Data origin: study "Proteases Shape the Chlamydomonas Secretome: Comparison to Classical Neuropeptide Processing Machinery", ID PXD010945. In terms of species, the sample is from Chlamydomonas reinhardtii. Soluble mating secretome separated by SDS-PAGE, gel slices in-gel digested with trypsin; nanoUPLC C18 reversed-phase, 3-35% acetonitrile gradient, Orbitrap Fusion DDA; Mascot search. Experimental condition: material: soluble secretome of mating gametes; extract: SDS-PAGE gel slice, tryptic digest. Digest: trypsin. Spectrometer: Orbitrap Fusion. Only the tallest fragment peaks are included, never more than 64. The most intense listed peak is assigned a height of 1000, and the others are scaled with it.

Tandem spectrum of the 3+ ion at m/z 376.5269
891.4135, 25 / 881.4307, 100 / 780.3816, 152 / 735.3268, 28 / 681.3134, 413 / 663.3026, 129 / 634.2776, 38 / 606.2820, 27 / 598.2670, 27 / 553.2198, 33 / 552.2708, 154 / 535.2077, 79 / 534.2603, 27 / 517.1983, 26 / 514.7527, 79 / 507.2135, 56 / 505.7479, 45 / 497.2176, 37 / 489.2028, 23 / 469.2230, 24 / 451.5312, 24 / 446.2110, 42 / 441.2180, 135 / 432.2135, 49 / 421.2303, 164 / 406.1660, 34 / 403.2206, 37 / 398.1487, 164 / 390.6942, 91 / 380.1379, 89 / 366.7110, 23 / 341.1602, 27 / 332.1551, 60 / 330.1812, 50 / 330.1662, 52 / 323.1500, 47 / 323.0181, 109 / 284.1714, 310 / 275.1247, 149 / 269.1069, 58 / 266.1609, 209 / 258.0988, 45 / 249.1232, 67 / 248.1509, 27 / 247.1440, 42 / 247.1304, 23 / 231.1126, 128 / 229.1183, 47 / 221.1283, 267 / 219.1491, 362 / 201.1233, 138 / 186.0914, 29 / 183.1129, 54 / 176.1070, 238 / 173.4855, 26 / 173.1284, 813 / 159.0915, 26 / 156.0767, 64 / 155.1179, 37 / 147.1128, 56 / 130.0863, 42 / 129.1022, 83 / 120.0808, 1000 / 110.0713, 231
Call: VFTVEMHHK
Estimated probability: 99%
Formula: C51H78N14O13S; Monoisotopic mass: 1126.5593 Da; Error: -0.4 ppm; Explained intensity: 86%; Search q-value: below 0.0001; Precursor neutral mass: 1126.559 Da; Order not shown by the fragments: none
Interpreted peaks:
y1: 147.1128
y2: 284.1714
y3: 421.2303
y4: 552.2708
y5: 681.3134
y5(2+): 341.1602
y6: 780.3816
y6(2+): 390.6942
y7: 881.4307
y7(2+): 441.2180
y8(2+): 514.7527
b2: 247.1440
y1-H2O: 129.1022
y1-NH3: 130.0863
y2-H2O: 266.1609
y3-H2O: 403.2206
y4-H2O: 534.2603
y5-H2O: 663.3026
y5-H2O(2+): 332.1551
y7-H2O(2+): 432.2135
y8-H2O(2+): 505.7479
b3-H2O: 330.1812
a2: 219.1491
internal TV-CO: 173.1284
internal TV-H2O: 183.1129
internal TV: 201.1233
internal FT-CO: 221.1283
internal VE: 229.1183
internal FT-H2O: 231.1126
internal HH-CO: 247.1304
internal FT: 249.1232
internal MH: 269.1069
internal HH: 275.1247
internal TVE: 330.1662
internal EMH-H2O: 380.1379
internal EMH: 398.1487
internal MHH: 406.1660
internal VEMH: 497.2176
internal EMHH: 535.2077
imm(H): 110.0713
imm(F): 120.0808